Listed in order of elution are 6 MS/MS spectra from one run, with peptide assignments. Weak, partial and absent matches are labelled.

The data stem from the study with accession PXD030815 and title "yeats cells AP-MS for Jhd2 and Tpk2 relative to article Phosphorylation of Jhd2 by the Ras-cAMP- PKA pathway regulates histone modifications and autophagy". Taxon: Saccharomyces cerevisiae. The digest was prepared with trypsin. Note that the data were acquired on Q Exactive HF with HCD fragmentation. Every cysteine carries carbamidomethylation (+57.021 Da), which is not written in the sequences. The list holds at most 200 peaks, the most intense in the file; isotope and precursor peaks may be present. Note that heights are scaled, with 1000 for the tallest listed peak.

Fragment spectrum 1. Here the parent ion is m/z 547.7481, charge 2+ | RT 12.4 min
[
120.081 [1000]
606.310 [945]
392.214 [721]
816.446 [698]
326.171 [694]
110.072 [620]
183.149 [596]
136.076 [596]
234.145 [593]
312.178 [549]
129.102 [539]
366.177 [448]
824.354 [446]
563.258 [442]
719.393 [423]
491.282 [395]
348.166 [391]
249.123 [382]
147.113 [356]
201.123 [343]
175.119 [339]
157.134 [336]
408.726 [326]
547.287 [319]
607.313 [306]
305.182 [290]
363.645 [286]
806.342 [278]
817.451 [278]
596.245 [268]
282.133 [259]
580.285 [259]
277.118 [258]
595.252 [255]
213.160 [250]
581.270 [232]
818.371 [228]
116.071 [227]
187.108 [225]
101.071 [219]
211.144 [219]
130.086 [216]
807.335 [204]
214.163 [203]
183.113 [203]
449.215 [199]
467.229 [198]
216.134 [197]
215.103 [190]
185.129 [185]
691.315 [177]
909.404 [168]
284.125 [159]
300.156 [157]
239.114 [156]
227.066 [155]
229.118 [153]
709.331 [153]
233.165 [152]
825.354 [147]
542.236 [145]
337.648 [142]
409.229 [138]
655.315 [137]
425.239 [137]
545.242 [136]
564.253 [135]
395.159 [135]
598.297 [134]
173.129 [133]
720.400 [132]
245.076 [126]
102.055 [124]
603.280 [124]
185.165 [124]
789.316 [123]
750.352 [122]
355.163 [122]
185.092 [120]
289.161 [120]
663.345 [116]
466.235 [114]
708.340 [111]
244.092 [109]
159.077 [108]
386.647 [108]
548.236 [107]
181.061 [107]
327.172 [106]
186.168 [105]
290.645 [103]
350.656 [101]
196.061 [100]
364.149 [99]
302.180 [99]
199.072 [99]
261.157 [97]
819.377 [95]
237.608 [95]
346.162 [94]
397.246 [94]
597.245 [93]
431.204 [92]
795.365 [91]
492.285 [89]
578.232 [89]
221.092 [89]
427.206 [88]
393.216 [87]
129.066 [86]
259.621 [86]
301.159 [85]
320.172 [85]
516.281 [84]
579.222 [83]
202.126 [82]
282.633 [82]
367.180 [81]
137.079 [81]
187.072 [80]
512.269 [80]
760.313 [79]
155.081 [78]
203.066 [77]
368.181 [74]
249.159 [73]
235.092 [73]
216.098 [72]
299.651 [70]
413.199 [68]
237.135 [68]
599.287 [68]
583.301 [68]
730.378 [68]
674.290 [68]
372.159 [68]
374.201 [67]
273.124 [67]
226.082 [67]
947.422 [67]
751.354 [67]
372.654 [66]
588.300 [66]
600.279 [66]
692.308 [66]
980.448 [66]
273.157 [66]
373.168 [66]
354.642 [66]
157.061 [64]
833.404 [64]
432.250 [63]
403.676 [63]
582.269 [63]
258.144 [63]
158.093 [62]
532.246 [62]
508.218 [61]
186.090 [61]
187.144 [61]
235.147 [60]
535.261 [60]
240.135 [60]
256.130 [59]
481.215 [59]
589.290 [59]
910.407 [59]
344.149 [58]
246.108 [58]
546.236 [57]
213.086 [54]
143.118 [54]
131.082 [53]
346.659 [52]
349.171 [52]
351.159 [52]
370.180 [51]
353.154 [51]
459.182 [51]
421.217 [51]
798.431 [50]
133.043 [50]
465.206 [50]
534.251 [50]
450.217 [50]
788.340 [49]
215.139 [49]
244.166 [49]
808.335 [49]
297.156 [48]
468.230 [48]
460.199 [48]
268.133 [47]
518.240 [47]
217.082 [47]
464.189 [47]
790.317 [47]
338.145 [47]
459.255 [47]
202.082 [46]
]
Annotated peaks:
175.119: y1 +R
312.178: y2 +H
427.206: y3 +D
542.236: y4 +D
655.315: y5 +I
947.422: y7 +EY
277.118: b2 +FE
158.093: y1-NH3
465.206: y7-H2O^2+
535.261: b4-H2O
249.123: a2
102.055: imm E
110.072: imm H
120.081: imm F
136.076: imm Y
137.079: imm Y 13C
Plausible peptides:
  FEYIDDHR [probable]
Calculated mass: 1093.4829 Da; Error: -1.1 ppm

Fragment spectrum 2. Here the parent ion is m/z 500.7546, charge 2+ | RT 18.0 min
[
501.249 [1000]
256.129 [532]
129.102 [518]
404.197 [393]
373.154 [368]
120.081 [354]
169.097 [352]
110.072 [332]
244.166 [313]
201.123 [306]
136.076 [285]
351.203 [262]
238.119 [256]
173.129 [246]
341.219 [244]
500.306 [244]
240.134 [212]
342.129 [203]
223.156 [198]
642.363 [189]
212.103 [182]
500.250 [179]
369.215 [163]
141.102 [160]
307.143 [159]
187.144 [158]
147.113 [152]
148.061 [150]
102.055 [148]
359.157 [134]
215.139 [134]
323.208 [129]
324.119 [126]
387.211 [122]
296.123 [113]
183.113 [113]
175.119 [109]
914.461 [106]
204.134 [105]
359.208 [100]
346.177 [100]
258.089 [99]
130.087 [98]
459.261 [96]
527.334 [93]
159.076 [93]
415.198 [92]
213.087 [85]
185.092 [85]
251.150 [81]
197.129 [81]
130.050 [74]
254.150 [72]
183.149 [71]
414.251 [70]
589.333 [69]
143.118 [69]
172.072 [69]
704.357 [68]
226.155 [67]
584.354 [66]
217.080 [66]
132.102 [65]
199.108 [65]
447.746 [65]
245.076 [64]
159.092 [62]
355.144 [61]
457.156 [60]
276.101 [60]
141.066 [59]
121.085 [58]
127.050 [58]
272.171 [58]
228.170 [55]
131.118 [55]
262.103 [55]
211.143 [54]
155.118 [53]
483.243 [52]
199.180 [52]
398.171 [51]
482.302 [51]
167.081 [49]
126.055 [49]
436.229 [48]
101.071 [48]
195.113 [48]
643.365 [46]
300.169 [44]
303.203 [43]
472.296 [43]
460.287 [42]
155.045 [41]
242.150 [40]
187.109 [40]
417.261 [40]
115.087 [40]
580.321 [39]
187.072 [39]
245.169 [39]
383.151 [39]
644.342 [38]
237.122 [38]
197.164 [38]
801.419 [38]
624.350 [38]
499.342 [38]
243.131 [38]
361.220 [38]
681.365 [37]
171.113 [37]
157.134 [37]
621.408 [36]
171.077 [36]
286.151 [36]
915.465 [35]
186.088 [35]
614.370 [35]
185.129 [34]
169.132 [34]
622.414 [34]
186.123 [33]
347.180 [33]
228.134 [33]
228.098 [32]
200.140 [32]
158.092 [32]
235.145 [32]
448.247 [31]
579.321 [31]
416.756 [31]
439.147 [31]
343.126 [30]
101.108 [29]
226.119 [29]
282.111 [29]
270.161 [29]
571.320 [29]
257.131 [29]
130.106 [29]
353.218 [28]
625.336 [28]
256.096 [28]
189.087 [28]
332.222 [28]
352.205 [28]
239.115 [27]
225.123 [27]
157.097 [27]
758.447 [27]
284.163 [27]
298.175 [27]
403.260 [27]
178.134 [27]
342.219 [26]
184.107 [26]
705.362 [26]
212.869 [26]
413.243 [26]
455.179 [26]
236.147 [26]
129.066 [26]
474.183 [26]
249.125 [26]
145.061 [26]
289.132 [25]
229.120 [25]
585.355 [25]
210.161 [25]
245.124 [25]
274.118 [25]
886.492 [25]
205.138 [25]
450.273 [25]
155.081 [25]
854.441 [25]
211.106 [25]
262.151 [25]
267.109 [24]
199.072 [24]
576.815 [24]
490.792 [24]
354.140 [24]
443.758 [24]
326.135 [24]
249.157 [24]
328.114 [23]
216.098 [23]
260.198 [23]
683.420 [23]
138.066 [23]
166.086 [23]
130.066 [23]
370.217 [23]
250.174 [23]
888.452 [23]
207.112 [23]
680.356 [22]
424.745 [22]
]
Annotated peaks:
148.061: y1 +E
262.103: y2 +N
359.157: y3 +P
474.183: y4 +D
228.170: b2 +KV
414.251: b3 +W
527.334: b4 +L
642.363: b5 +D
130.050: y1-H2O
245.076: y2-NH3
342.129: y3-NH3
457.156: y4-NH3
210.161: b2-H2O
211.143: b2-NH3
624.350: b5-H2O
625.336: b5-NH3
101.108: a1
499.342: a4
614.370: a5
102.055: imm E
159.092: imm W
643.365: b5 13C
Plausible peptides:
  KVWLDPNE [probable]
Calculated mass: 999.5025 Da; Error: -7.9 ppm; Organism: Saccharomyces cerevisiae

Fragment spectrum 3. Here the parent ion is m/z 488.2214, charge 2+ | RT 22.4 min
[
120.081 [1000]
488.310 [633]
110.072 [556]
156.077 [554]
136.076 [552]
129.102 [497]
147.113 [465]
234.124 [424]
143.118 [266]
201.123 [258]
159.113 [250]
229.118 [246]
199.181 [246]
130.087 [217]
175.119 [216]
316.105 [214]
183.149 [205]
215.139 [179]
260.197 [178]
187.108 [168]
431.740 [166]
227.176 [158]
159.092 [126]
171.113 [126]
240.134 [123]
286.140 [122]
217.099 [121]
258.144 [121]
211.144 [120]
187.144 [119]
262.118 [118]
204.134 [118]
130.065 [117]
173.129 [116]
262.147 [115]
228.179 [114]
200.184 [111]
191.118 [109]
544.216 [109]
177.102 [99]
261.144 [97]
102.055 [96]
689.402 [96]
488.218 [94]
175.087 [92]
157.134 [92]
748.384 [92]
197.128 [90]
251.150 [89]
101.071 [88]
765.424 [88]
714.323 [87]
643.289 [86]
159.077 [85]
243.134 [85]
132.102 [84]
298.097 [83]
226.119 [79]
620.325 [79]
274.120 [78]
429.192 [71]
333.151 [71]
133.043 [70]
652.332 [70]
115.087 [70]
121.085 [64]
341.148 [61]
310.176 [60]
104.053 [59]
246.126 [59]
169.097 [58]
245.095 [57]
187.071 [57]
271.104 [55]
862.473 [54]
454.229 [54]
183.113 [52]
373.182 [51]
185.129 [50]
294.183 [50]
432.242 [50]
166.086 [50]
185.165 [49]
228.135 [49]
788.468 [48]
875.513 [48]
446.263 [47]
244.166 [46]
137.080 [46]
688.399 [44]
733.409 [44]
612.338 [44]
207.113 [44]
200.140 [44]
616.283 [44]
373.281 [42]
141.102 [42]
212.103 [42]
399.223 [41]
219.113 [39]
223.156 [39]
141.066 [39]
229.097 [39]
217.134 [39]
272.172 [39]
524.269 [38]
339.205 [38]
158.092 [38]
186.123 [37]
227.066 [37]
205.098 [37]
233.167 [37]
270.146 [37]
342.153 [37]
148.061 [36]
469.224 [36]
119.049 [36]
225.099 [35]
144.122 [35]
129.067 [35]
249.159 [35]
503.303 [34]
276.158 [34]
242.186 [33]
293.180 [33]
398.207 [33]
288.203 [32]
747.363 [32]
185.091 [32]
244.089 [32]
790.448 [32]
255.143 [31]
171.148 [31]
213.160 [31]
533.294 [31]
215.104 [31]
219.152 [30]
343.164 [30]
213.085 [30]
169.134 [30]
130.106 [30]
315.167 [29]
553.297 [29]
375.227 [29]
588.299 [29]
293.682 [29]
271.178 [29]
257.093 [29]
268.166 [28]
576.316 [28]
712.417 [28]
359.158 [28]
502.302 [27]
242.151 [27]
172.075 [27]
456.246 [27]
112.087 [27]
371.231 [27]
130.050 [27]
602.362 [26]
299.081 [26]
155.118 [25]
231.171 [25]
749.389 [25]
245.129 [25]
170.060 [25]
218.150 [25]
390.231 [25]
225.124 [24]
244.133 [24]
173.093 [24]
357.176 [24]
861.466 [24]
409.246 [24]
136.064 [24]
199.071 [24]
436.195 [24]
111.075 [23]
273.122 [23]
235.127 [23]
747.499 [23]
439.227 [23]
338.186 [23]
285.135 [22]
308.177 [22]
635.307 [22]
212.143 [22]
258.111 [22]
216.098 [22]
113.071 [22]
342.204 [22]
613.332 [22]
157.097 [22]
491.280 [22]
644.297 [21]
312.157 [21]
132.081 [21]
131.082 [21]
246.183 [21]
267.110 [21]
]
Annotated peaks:
156.077: y1 +H
316.105: y2 +C
429.192: y3 +L
544.216: y4 +D
643.289: y5 +V
714.323: y6 +A
262.118: b2 +NF
333.151: b3 +A
298.097: y2-H2O
245.095: b2-NH3
234.124: a2
488.218: precursor^2+
286.140: int AVD
399.223: int AVDL
110.072: imm H
120.081: imm F
133.043: imm C(cam)
111.075: imm H 13C
121.085: imm F 13C
235.127: a2 13C
644.297: y5 13C
Plausible peptides:
  NFAVDLCH [favoured]

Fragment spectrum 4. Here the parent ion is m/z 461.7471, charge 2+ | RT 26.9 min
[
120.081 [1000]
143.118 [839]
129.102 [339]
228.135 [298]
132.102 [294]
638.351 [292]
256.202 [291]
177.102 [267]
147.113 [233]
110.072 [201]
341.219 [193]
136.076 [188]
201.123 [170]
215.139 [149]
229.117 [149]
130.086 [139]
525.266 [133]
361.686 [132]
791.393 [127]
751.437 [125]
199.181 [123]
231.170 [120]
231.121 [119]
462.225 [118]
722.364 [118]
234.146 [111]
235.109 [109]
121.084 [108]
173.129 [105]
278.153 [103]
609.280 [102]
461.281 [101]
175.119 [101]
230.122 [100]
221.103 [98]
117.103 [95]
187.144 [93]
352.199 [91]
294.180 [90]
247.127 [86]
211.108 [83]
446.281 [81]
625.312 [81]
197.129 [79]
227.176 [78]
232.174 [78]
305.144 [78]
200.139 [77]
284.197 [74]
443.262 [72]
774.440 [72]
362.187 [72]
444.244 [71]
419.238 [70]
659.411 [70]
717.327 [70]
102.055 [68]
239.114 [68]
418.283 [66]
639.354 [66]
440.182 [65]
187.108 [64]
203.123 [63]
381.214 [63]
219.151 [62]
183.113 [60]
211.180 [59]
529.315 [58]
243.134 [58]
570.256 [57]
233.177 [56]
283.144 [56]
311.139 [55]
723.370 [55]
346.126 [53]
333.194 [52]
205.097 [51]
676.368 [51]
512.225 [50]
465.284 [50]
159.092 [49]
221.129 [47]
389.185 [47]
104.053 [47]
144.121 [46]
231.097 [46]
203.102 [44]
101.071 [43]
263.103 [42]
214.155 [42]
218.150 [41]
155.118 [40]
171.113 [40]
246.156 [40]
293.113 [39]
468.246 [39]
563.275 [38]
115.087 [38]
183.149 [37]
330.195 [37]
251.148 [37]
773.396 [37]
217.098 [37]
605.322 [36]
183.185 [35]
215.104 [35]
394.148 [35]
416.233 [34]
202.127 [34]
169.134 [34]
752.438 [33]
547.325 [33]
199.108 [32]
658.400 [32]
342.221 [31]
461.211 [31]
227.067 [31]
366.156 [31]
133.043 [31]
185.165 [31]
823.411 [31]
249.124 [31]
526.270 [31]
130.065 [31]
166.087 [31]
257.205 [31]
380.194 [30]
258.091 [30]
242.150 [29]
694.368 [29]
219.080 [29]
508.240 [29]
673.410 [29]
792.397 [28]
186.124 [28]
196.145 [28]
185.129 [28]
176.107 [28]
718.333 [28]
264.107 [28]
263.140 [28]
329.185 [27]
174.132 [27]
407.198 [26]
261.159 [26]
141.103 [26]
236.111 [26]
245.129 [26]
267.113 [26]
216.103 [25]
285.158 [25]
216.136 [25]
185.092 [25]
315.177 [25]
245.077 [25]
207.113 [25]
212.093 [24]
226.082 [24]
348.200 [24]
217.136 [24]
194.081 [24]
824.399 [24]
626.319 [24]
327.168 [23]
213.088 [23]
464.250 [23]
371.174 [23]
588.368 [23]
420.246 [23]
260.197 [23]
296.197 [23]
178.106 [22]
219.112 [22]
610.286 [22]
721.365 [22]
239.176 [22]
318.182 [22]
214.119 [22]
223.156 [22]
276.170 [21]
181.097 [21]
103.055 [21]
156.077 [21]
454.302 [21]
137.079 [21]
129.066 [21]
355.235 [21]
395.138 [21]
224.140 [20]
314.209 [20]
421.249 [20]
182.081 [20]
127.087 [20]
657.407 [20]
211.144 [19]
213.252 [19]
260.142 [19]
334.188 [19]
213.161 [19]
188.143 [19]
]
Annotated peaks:
132.102: y1 +L
247.127: y2 +D
186.124: b2 +KG
333.194: b3 +F
446.281: b4 +I
547.325: b5 +T
676.368: b6 +E
791.393: b7 +D
229.117: y2-H2O
315.177: b3-H2O
529.315: b5-H2O
773.396: b7-H2O
418.283: a4
102.055: imm E
120.081: imm F
121.084: imm F 13C
792.397: b7 13C
Plausible peptides:
  KGFITEDL [favoured]

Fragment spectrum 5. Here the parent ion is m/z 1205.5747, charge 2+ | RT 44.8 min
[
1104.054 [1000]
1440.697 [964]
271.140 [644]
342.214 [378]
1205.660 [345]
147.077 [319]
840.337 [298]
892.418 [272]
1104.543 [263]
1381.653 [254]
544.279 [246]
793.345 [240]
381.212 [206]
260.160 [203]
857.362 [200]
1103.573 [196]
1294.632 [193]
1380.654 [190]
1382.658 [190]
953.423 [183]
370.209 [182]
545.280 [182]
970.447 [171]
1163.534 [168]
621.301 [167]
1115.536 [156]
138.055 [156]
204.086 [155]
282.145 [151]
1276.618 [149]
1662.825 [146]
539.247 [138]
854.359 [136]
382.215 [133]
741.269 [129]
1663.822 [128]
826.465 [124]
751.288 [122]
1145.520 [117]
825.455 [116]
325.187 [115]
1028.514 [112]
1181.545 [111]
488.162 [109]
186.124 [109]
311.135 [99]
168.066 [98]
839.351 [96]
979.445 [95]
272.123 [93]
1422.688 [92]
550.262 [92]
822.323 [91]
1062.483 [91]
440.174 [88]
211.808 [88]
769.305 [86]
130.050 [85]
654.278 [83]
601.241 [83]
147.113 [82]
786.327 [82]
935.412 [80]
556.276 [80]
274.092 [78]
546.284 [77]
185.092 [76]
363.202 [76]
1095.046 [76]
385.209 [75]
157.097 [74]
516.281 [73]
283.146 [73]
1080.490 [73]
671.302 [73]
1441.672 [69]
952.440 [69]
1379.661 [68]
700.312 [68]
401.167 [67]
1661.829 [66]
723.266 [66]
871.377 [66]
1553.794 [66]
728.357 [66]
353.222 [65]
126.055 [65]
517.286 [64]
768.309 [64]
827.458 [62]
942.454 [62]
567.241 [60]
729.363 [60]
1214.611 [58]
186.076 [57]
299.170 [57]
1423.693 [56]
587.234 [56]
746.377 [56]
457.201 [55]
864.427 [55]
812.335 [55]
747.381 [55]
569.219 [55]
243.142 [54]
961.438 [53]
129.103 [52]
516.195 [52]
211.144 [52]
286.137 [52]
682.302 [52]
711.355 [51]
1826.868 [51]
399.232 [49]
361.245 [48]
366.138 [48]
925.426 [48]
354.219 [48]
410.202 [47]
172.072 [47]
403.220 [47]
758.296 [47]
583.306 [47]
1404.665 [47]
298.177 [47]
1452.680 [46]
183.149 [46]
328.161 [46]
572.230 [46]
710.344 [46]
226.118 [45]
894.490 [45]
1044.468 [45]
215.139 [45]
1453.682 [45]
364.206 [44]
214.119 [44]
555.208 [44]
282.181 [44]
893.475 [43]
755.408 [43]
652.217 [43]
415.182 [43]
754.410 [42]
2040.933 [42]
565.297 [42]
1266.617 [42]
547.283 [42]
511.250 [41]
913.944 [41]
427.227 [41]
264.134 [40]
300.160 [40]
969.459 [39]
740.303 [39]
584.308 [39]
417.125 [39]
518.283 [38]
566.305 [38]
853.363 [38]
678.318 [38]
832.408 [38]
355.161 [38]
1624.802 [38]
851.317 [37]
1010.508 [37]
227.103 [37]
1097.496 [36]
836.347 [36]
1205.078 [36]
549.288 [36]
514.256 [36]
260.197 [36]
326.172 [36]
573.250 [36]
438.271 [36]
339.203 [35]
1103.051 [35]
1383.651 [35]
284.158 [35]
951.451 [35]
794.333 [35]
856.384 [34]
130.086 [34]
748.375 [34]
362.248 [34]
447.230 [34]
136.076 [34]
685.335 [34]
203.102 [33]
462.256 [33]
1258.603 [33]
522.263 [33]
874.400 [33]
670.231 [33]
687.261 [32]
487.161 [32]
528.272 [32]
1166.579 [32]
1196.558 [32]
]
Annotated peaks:
147.077: y1 +Q
260.160: y2 +L
462.256: y4 +TT
549.288: y5 +S
1115.536: y11
1214.611: y12 +V
1440.697: y14 +PE
1553.794: y15 +I
1624.802: y16 +A
2040.933: y20
157.097: b2 +VG
271.140: b3 +N
370.209: b4 +V
427.227: b5 +G
556.276: b6 +E
671.302: b7 +D
786.327: b8 +D
857.362: b9 +A
970.447: b10 +I
130.050: y1-NH3
1422.688: y14-H2O
410.202: b5-NH3
539.247: b6-NH3
654.278: b7-NH3
768.309: b8-H2O
769.305: b8-NH3
839.351: b9-H2O
840.337: b9-NH3
952.440: b10-H2O
953.423: b10-NH3
129.103: a2
243.142: a3
342.214: a4
942.454: a10
272.123: int GDV
282.181: int AIP
326.172: int PEV
328.161: int GNVG
401.167: int VGED
403.220: int STTL
415.182: int DDAI
417.125: int GEDD
550.262: int PEVSH
621.301: int PEVSHA
1423.693: y14-H2O 13C
Plausible peptides:
  VGNVGEDDAIPEVSHAGDVSTTLQ [secure]
Calculated mass: 2409.1296 Da; Error: +2.2 ppm; Organism: Saccharomyces cerevisiae

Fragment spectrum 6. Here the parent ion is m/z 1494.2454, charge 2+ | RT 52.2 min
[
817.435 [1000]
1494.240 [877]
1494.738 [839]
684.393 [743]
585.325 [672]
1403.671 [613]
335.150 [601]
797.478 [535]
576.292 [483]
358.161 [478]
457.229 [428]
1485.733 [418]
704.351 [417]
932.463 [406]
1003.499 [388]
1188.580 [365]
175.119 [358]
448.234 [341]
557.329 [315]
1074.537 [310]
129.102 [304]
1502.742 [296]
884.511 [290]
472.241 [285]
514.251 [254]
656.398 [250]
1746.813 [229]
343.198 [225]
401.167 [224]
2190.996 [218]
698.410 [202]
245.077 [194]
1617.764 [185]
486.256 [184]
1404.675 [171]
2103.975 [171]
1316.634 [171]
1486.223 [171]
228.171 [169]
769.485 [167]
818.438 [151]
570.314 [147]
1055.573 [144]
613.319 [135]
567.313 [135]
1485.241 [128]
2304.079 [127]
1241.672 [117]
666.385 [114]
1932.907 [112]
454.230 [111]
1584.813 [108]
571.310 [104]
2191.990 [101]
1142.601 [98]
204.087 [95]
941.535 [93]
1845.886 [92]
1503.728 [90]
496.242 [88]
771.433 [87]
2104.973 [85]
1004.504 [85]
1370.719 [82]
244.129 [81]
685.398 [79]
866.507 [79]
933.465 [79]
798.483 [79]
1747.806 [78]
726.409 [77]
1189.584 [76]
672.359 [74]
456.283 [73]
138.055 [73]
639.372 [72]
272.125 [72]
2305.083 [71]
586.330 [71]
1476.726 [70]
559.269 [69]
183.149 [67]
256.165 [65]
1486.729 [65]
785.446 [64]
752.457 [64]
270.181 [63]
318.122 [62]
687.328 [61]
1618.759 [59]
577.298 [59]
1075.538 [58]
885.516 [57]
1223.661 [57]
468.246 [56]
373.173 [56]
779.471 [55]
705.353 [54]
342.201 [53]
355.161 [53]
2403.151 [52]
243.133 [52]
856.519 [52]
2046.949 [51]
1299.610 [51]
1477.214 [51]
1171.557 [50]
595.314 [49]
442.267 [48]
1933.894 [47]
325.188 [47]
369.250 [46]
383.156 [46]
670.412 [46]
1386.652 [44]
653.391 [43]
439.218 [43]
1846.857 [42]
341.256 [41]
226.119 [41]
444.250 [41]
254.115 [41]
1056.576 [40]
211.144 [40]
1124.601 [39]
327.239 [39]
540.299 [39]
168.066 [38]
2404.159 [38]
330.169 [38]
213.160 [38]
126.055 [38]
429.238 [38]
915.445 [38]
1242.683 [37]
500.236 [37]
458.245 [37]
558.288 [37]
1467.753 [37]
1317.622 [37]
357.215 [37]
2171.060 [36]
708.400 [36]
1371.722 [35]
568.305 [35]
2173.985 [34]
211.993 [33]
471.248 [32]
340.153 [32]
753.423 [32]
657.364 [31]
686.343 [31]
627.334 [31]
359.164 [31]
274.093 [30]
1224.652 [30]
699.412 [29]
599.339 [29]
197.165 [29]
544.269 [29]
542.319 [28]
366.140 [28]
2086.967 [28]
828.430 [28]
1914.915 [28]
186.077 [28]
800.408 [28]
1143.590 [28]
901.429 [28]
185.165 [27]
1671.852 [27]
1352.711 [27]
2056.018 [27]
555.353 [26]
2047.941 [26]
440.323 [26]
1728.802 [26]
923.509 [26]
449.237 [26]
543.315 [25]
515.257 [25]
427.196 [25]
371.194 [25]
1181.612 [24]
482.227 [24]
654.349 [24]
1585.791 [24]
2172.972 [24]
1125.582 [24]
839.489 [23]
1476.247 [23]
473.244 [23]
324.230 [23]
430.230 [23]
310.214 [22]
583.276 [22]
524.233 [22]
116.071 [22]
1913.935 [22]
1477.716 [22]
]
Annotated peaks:
175.119: y1 +R
335.150: y2 +C
448.234: y3 +I
576.292: y4 +Q
704.351: y5 +Q
817.435: y6 +L
932.463: y7 +D
1003.499: y8 +A
1074.537: y9 +A
1188.580: y10 +N
1316.634: y11 +Q
1403.671: y12 +S
1502.742: y13 +V
1617.764: y14 +D
1746.813: y15 +E
1845.886: y16 +V
1932.907: y17 +S
2046.949: y18 +N
2103.975: y19 +G
2190.996: y20 +S
2304.079: y21 +L
2403.151: y22 +V
228.171: b2 +VK
343.198: b3 +D
472.241: b4 +E
585.325: b5 +I
684.393: b6 +V
797.478: b7 +L
884.511: b8 +S
941.535: b9 +G
1055.573: b10 +N
1142.601: b11 +S
1241.672: b12 +V
1370.719: b13 +E
1485.733: b14 +D
1584.813: b15 +V
1671.852: b16 +S
1913.935: b18 +QN
2056.018: b20 +AA
2171.060: b21 +D
318.122: y2-NH3
559.269: y4-NH3
687.328: y5-NH3
800.408: y6-NH3
1171.557: y10-NH3
1299.610: y11-NH3
1386.652: y12-NH3
1728.802: y15-H2O
1914.915: y17-H2O
211.144: b2-NH3
325.188: b3-H2O
454.230: b4-H2O
567.313: b5-H2O
666.385: b6-H2O
779.471: b7-H2O
866.507: b8-H2O
1124.601: b11-H2O
1125.582: b11-NH3
1223.661: b12-H2O
1352.711: b13-H2O
557.329: a5
656.398: a6
769.485: a7
856.519: a8
1485.241: precursor-H2O^2+
1494.240: precursor^2+
185.165: int IV-CO
213.160: int IV
243.133: int EI
244.129: int KD
245.077: int DE
340.153: int DEI-H2O
342.201: int EIV
355.161: int KDE-H2O
357.215: int VLSG
358.161: int DEI
371.194: int AADL
373.173: int KDE
457.229: int DEIV
486.256: int KDEI
359.164: int DEI 13C
449.237: y3 13C
473.244: b4 13C
577.298: y4 13C
586.330: b5 13C
685.398: b6 13C
705.353: y5 13C
798.483: b7 13C
818.438: y6 13C
885.516: b8 13C
933.465: y7 13C
1004.504: y8 13C
1056.576: b10 13C
1075.538: y9 13C
1189.584: y10 13C
1242.683: b12 13C
1371.722: b13 13C
1404.675: y12 13C
1486.729: b14 13C
1494.738: precursor^2+ 13C
1618.759: y14 13C
1747.806: y15 13C
2047.941: y18 13C
2104.973: y19 13C
2191.990: y20 13C
2305.083: y21 13C
2404.159: y22 13C
Plausible peptides:
  VKDEIVLSGNSVEDVSQNAADLQQICR [secure]
Calculated mass: 2986.4666 Da; Error: +3.2 ppm